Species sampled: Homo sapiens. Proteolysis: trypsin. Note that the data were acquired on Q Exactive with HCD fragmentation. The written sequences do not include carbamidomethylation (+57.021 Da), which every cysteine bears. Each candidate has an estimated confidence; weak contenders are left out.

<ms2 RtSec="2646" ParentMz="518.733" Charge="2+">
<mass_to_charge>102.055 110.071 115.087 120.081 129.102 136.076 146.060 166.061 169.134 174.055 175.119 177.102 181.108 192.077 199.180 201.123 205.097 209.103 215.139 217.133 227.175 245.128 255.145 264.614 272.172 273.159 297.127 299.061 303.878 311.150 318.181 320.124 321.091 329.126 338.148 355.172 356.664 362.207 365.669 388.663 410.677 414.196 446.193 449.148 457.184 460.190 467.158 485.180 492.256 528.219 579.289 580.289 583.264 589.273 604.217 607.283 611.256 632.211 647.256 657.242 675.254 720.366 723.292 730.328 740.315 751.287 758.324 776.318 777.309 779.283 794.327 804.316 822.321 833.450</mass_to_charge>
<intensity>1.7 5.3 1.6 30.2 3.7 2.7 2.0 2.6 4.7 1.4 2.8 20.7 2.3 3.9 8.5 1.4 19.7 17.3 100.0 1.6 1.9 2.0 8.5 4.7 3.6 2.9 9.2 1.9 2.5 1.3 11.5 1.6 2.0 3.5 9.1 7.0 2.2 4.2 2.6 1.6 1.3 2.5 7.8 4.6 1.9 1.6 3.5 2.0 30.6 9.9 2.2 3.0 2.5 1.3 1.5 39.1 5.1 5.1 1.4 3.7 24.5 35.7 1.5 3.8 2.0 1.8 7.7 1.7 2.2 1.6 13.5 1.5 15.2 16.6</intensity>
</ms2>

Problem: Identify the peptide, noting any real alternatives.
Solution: AHEW(kyn)M(ox)FPV
Assignment confidence: strong, 90%

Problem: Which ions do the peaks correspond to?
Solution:
* 215.14 = y(2)+ +PV
* 362.21 = y(3)+ +F
* 209.10 = b(2)+ +AH
* 338.15 = b(3)+ +E
* 528.22 = b(4)+ +W(kyn)
* 264.61 = b(4)++
* 675.25 = b(5)+ +M(ox)
* 822.32 = b(6)+ +F
* 460.19 = b(7)++ +P
* 611.26 = b(5)-CH4SO+
* 657.24 = b(5)-H2O+
* 329.13 = b(5)-H2O++
* 758.32 = b(6)-CH4SO+
* 804.32 = b(6)-H2O+
* 181.11 = a(2)+
* 647.26 = a(5)+
* 794.33 = a(6)+
* 217.13 = int. FP-CO
* 245.13 = int. FP
* 320.12 = int. EW(kyn)
* 449.15 = int. EW(kyn)M(ox)-H2O
* 457.18 = int. HEW(kyn)
* 467.16 = int. EW(kyn)M(ox)
* 604.22 = int. HEW(kyn)M(ox)
* 102.06 = immonium E
* 110.07 = immonium H
* 120.08 = immonium F

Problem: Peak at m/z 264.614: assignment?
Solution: m/z 264.614: b(4)++, the first 4 residues (AHEW), charge 2+.